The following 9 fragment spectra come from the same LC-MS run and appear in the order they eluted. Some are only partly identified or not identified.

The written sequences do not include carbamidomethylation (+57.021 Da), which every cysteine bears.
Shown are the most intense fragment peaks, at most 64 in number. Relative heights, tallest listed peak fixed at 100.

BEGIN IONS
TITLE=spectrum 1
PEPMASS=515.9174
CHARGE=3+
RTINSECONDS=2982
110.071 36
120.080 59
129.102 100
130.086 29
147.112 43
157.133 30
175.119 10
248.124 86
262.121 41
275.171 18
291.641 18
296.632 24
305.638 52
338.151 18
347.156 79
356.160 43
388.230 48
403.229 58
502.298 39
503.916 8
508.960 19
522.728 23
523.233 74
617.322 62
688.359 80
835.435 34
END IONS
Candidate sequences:
  GGRDHSTFAN(+0.98)VGAGAK [almost certain]
PTMs: deamidation on N10
Calculated mass: 1544.7332 Da
Explained intensity: 79%
Stretches of unproven order: G1-H5, G12-A13, G14-A15
Annotated peaks:
m/z 110.071: immonium H
m/z 120.080: immonium F
m/z 129.102: y_1-H2O
m/z 130.086: y_1-NH3
m/z 147.112: y_1
m/z 262.121: b_5++
m/z 275.171: y_3
m/z 296.632: b_6-H2O++
m/z 305.638: b_6++
m/z 347.156: b_7-H2O++
m/z 356.160: b_7++
m/z 403.229: y_5
m/z 502.298: y_6
m/z 522.728: b_10++
m/z 523.233: b_5
m/z 617.322: y_7
m/z 688.359: y_8
m/z 835.435: y_9

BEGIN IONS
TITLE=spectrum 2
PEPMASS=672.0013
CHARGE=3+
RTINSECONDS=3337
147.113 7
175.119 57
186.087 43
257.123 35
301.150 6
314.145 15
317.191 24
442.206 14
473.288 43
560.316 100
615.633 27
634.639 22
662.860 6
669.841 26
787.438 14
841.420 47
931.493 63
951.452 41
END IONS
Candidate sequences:
  GQQQQQGQAQGSNLSGVAAR with an M+1 precursor [highly likely]
PTMs: none
Calculated mass: 2011.9784 Da
Explained intensity: 77%
Stretches of unproven order: G1-Q2, Q5-Q10, G11-S12, N13-L14, G16-V17
Annotated peaks:
m/z 175.119: y_1
m/z 186.087: b_2
m/z 257.123: int. QQ
m/z 314.145: b_3
m/z 317.191: y_3
m/z 442.206: b_4
m/z 473.288: y_5
m/z 560.316: y_6
m/z 787.438: y_8
m/z 841.420: y_17-H2O++
m/z 931.493: y_10

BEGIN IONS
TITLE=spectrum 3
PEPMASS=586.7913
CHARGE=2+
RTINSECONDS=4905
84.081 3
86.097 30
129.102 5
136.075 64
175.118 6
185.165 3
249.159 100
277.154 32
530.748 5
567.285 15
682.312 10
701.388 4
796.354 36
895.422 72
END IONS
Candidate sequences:
  YIVNDTQYR with an M+1 precursor [almost certain]
PTMs: none
Calculated mass: 1170.5669 Da
Explained intensity: 95%
Stretches of unproven order: Y1-I2, T6-Y8
Annotated peaks:
m/z 86.097: immonium L/I
m/z 136.075: immonium Y
m/z 175.118: y_1
m/z 249.159: a_2
m/z 277.154: b_2
m/z 567.285: y_4
m/z 682.312: y_5
m/z 796.354: y_6
m/z 895.422: y_7

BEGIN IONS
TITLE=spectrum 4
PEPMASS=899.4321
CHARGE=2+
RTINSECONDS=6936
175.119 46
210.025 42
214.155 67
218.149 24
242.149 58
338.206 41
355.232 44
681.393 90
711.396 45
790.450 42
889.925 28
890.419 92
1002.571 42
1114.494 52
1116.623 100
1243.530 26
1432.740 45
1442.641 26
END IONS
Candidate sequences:
  QLLAQEGGHDGFYYAK with an M+1 precursor [highly likely]
PTMs: none
Calculated mass: 1795.8529 Da
Explained intensity: 50%
Stretches of unproven order: Q1-L2, A4-Q5, G7-Y14, A15-K16
Annotated peaks:
m/z 214.155: a_2
m/z 218.149: y_2
m/z 242.149: b_2
m/z 338.206: b_3-NH3
m/z 355.232: b_3
m/z 889.925: prec-H2O++
m/z 890.419: prec-NH3++
m/z 1114.494: y_10
m/z 1243.530: y_11
m/z 1442.641: y_13

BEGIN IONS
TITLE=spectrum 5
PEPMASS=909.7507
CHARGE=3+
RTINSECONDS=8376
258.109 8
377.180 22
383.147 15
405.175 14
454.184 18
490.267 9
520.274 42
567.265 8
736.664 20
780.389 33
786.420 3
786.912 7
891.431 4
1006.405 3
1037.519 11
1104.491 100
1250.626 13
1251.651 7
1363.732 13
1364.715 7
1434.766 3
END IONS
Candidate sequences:
  AEGFLPGGASLHGVMSAHGPDAETCEK with an M+2 precursor [about even]
Annotated peaks:
m/z 258.109: b_3
m/z 377.180: a_4
m/z 405.175: b_4
m/z 1006.405: y_9
m/z 1104.491: y_22++

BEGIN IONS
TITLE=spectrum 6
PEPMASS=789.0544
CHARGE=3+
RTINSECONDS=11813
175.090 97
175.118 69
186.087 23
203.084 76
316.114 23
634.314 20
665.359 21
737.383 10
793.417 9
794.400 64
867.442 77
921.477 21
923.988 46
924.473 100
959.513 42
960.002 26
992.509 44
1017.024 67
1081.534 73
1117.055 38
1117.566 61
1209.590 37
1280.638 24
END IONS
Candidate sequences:
  MAEDALNEQLEKAQQYIVDR with an M+1 precursor [almost certain]
PTMs: none
Calculated mass: 2363.1427 Da
Explained intensity: 63%
Stretches of unproven order: D4-A5, N7-K12, Y16-D19
Annotated peaks:
m/z 175.090: a_2
m/z 175.118: y_1
m/z 203.084: b_2
m/z 316.114: int. AED
m/z 665.359: y_5
m/z 737.383: y_12-NH3++
m/z 793.417: y_6
m/z 867.442: y_14++
m/z 921.477: y_7
m/z 923.988: y_15++
m/z 992.509: y_8
m/z 1017.024: y_17++
m/z 1081.534: y_18++
m/z 1117.055: y_19++

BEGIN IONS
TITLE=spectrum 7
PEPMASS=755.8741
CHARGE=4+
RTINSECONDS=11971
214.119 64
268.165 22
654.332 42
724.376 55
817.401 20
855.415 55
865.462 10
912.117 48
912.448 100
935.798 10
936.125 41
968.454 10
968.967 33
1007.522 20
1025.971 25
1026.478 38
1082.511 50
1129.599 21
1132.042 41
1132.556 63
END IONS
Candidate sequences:
  AAAAGIDSVVLDHTQFDGREAFDAALMAR with an M+2 precursor [highly likely]
PTMs: none
Calculated mass: 3017.4665 Da
Explained intensity: 68%
Stretches of unproven order: G5-I6, D7-V9, H13-D17, G18-R29
Annotated peaks:
m/z 214.119: b_3
m/z 654.332: y_12++
m/z 855.415: y_23+++
m/z 912.117: y_25+++
m/z 912.448: y_25+++ iso1
m/z 935.798: y_26+++
m/z 936.125: y_26+++ iso1
m/z 968.454: y_17++
m/z 1025.971: y_18++
m/z 1026.478: y_18++ iso1
m/z 1082.511: y_19++
m/z 1132.042: y_20++

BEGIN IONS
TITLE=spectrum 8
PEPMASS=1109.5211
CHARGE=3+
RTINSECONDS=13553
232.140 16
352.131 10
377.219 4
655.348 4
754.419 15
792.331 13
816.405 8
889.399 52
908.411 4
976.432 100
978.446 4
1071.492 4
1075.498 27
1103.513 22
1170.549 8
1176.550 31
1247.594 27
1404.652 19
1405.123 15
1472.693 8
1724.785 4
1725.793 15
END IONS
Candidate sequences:
  EAMPLLVASCSASSMWVANAATVSPSADTADGR with an M+3 precursor [highly likely]
PTMs: only the fixed ones
Calculated mass: 3322.5268 Da
Explained intensity: 71%
Stretches of unproven order: E1-L6, A8-S14, M15-A20, P25-D31, G32-R33
Annotated peaks:
m/z 232.140: y_2
m/z 655.348: b_6
m/z 754.419: b_7
m/z 889.399: y_9
m/z 976.432: y_10
m/z 1075.498: y_11
m/z 1176.550: y_12
m/z 1247.594: y_13
m/z 1404.652: b_14

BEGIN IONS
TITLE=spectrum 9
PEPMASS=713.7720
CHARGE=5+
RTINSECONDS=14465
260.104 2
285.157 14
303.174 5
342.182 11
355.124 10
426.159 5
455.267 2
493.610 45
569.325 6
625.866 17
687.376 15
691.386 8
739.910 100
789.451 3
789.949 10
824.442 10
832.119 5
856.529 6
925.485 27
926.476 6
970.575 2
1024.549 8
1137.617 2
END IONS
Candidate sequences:
  GINIESIMQKEAEEQDGLVPMILVTHGVVEQR with an M+2 precursor [highly likely]
PTMs: none
Calculated mass: 3561.8171 Da
Explained intensity: 86%
Stretches of unproven order: G1-N3, I4-L18, G27-E30, Q31-R32
Annotated peaks:
m/z 260.104: int. MQ
m/z 285.157: b_3
m/z 303.174: y_2
m/z 455.267: int. PMIL
m/z 493.610: y_13+++
m/z 569.325: y_10++
m/z 625.866: y_11++
m/z 687.376: y_6
m/z 691.386: y_12++
m/z 739.910: y_13++
m/z 789.451: y_14++
m/z 789.949: y_14++ iso1
m/z 824.442: y_7
m/z 925.485: y_8
m/z 1024.549: y_9
m/z 1137.617: y_10

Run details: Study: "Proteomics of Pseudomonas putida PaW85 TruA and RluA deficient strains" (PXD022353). This one is from Pseudomonas putida KT2440. Sample details: strain: PaW85 (KT2440 isogenic); material: whole cells; genotype: rluA deletion; medium: M9 glucose + casamino acids; time: mid-log phase. The protease used was trypsin. Instrument used: LTQ Orbitrap XL.